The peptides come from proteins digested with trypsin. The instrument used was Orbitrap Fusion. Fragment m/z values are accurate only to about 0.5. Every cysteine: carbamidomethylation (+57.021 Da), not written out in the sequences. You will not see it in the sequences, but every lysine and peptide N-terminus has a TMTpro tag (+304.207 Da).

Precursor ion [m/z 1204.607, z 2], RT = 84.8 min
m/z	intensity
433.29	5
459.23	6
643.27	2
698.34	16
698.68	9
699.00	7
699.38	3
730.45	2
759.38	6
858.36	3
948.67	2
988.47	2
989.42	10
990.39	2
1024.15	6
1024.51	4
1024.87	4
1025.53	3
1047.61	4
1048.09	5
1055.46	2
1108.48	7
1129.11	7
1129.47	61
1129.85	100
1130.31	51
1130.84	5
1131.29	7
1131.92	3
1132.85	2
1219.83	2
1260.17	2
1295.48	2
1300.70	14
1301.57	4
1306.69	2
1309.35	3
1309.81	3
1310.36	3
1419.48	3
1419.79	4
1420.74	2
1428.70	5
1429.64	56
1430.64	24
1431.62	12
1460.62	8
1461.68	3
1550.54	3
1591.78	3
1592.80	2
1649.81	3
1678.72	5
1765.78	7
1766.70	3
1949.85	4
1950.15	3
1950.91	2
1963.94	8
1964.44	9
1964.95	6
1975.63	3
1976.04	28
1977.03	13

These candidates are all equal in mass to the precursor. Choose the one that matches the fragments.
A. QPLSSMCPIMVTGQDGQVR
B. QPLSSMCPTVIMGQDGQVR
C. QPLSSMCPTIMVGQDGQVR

C, namely QPLSSMCPTIMVGQDGQVR.

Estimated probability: 0.99
Labelled peaks: [(433.29, "b1"), (459.23, "y4"), (643.27, "b3"), (730.45, "b4"), (759.38, "y7"), (858.36, "y8"), (989.42, "y9"), (990.39, "y9 13C"), (1108.48, "b7"), (1300.70, "y12"), (1301.57, "y12 13C"), (1306.69, "b9"), (1419.79, "b10"), (1420.74, "b10 13C"), (1460.62, "y13"), (1461.68, "y13 13C"), (1591.78, "y14"), (1592.80, "y14 13C"), (1649.81, "b12"), (1678.72, "y15"), (1765.78, "y16"), (1766.70, "y16 13C"), (1949.85, "b15"), (1976.04, "y18"), (1977.03, "y18 13C")]